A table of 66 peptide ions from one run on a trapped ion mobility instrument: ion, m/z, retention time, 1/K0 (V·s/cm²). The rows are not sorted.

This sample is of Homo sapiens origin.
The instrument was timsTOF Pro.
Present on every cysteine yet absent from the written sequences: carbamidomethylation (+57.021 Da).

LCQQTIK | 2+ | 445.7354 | 21.8 min | 0.807
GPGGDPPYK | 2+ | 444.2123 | 18.9 min | 0.763
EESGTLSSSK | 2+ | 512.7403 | 3.0 min | 0.822
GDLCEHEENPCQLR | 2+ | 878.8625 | 31.3 min | 1.079
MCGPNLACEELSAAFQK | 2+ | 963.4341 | 71.8 min | 1.159
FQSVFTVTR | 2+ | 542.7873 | 51.4 min | 0.870
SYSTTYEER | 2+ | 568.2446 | 22.0 min | 0.903
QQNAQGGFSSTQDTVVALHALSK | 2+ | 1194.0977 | 57.9 min | 1.281
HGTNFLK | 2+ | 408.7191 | 13.6 min | 0.797
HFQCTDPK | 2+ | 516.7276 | 4.7 min | 0.861
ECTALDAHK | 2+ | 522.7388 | 11.6 min | 0.846
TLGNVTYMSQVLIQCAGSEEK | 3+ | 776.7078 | 79.6 min | 1.022
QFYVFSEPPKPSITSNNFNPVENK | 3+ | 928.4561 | 71.2 min | 0.992
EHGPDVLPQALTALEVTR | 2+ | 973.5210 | 76.6 min | 1.170
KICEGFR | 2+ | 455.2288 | 17.2 min | 0.797
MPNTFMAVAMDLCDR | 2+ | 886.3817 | 85.6 min | 1.098
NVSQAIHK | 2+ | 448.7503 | 3.7 min | 0.781
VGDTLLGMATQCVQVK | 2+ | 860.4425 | 70.5 min | 1.132
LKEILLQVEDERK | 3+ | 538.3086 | 43.8 min | 0.826
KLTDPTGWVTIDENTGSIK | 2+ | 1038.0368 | 65.8 min | 1.182
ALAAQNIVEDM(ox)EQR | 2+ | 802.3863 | 43.4 min | 1.048
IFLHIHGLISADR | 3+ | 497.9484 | 55.5 min | 0.793
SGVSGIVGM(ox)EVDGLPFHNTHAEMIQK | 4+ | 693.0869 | 66.1 min | 0.998
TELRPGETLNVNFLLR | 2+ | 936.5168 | 74.1 min | 1.147
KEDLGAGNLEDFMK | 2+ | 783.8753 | 58.9 min | 1.045
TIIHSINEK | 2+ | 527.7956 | 23.0 min | 0.890
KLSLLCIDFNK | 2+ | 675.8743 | 65.6 min | 0.985
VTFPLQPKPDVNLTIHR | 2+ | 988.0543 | 60.8 min | 1.187
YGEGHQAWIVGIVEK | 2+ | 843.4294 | 60.4 min | 1.081
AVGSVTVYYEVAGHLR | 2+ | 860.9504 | 62.2 min | 1.198
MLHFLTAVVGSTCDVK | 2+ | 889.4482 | 67.5 min | 1.219
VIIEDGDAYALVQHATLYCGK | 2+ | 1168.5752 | 74.5 min | 1.346
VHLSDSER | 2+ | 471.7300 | 9.4 min | 0.825
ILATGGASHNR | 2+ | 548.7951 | 7.0 min | 0.919
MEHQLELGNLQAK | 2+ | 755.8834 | 42.1 min | 1.037
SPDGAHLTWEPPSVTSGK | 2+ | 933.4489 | 51.4 min | 1.110
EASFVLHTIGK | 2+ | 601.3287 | 44.3 min | 0.946
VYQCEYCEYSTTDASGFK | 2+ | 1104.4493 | 48.7 min | 1.184
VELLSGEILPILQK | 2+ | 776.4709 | 92.5 min | 1.038
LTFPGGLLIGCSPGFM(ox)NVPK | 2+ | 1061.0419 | 91.3 min | 1.209
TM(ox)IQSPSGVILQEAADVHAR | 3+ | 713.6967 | 62.0 min | 0.970
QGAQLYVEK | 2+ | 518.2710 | 28.3 min | 0.854
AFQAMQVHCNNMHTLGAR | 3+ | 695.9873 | 38.3 min | 0.935
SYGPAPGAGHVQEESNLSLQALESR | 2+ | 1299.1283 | 58.3 min | 1.339
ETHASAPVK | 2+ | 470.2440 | 0.1 min | 0.812
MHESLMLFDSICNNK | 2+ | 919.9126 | 65.0 min | 1.139
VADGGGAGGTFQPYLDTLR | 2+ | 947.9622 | 68.3 min | 1.144
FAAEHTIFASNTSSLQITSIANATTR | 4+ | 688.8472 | 73.0 min | 0.943
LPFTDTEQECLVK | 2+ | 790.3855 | 58.4 min | 1.089
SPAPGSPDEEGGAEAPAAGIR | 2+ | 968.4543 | 39.1 min | 1.109
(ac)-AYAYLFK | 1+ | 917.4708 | 81.2 min | 0.970
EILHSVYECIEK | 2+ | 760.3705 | 52.0 min | 1.033
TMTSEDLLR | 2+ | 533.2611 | 42.3 min | 0.864
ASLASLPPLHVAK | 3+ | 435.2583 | 51.9 min | 0.778
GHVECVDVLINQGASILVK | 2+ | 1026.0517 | 77.9 min | 1.219
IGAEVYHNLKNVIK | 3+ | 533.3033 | 46.4 min | 0.826
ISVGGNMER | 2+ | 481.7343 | 28.0 min | 0.820
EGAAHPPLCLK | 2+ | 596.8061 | 31.6 min | 0.930
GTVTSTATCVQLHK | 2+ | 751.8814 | 29.8 min | 1.067
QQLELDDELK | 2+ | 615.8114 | 49.0 min | 0.972
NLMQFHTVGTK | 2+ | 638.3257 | 38.8 min | 0.962
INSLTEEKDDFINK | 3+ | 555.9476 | 43.4 min | 0.822
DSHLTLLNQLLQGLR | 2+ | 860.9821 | 99.0 min | 1.078
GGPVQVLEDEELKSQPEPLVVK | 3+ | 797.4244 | 70.5 min | 1.011
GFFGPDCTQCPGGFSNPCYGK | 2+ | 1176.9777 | 63.3 min | 1.251
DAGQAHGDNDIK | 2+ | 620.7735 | 3.9 min | 0.929